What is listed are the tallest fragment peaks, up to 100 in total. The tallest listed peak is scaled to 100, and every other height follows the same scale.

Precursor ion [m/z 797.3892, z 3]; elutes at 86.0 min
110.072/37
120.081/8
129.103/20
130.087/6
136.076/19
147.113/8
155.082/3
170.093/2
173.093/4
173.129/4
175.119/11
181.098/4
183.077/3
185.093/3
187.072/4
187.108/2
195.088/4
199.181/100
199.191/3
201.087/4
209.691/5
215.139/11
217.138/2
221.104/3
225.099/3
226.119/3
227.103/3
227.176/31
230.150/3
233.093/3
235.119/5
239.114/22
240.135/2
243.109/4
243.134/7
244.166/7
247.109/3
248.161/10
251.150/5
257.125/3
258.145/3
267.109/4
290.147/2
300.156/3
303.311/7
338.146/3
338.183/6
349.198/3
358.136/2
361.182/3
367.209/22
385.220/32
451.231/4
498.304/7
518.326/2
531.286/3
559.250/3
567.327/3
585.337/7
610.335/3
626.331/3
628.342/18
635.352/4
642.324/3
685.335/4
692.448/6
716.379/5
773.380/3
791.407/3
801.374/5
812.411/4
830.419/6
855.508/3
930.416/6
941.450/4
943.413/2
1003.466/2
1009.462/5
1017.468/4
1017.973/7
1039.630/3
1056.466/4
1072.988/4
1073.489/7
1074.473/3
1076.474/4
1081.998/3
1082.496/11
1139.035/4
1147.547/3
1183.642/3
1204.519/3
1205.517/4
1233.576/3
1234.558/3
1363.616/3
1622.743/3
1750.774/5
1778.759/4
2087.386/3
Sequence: LLEGEESRLESGMQNMSIHTK as its M+1 isotope, probability 0.40; alternatively LLEGEESRLESGMQ(+0.98)NMSIHTK, probability 0.40
Either deamidation, or the instrument picked a heavier isotope.
Precursor neutral mass: 2389.146 Da (M+1 peak)
Peak identities, assuming the first: 110.07 (imm. H), 129.10 (y1-H2O), 130.09 (y1-NH3), 147.11 (y1), 187.07 (internal-EG), 199.18 (a2), 215.14 (internal-LE-CO), 221.10 (internal-HT-H2O), 227.18 (b2), 230.15 (y2-H2O), 239.11 (internal-HT), 243.11 (internal-QN), 243.13 (internal-LE), 248.16 (y2), 251.15 (internal-IH), 300.16 (internal-LEG), 338.18 (internal-SIH), 367.21 (y3-H2O), 385.22 (y3), 498.30 (y4), 567.33 (y5-H2O), 585.34 (y5), 716.38 (y6), 812.41 (y7-H2O), 830.42 (y7), 941.45 (y8-NH3), 1017.47 (y18++), 1017.97 (y18++ isotope), 1072.99 (y19-H2O++), 1073.49 (y19-NH3++), 1082.00 (y19++), 1082.50 (y19++ isotope), 1233.58 (y11)

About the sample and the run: Species: Mus musculus. Proteomic comparison of isolated lung alveolar type 2 cells from postnatal day 21 mice. Mice carry the surfactant protein C I73T knock-in mutation, with or without AT2-specific Emc3 deletion, and are compared with controls. The aim is to see how Emc3 loss changes the proteome altered by the mutation. Conditions of this sample: strain: C57BL/6J; material: isolated lung alveolar type 2 cells; genotype: wild type (WT/CreERT). Protease used: trypsin. Peptides were fragmented with HCD and the spectra were recorded on Q Exactive HF.